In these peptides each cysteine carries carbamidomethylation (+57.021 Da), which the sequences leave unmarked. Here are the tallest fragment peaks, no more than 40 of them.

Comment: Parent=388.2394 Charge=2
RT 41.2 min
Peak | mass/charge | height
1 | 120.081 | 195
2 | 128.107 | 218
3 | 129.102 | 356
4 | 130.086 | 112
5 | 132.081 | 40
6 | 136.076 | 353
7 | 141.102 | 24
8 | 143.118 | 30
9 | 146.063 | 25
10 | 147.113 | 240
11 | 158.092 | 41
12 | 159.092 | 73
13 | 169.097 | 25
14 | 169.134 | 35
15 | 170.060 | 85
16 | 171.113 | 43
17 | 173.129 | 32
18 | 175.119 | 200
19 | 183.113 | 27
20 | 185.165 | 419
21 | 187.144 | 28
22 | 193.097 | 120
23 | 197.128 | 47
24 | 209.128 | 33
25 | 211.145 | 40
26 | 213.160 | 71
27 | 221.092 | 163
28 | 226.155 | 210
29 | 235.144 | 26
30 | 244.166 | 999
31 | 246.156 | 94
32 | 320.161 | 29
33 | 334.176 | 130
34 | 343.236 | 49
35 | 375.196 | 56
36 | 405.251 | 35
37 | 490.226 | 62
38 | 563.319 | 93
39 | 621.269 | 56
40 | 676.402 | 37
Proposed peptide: VLGYVPK [98%]
Mods: none; Elemental formula: C38H62N8O9; Monoisotopic mass: 774.4640 Da; Mass error: +0.3 ppm; Cleavages seen: 5 of 6; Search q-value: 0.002; Precursor neutral mass: 774.464 Da; Residues whose order the peaks leave open: G3-Y4
Peak assignments: y2+ = 244.17, a2+ = 185.17, y1-H2O+ = 129.10, imm. Y = 136.08, y1+ = 147.11, y2-H2O+ = 226.16, internal-GY = 221.09, internal-LGY = 334.18, internal-GY-CO = 193.10, y1-NH3+ = 130.09, y5+ = 563.32, b2+ = 213.16, y3+ = 343.24, internal-VP = 197.13, internal-LG = 171.11, y6+ = 676.40, internal-VP-CO = 169.13, internal-LG-CO = 143.12, internal-GYV = 320.16

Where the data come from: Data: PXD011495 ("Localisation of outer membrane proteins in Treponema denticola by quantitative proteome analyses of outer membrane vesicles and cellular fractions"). The biological source of the sample is Treponema denticola ATCC 35405. Recorded for this sample: strain: ATCC 35405. Proteins were proteolysed with trypsin. Measured on Q Exactive (HCD).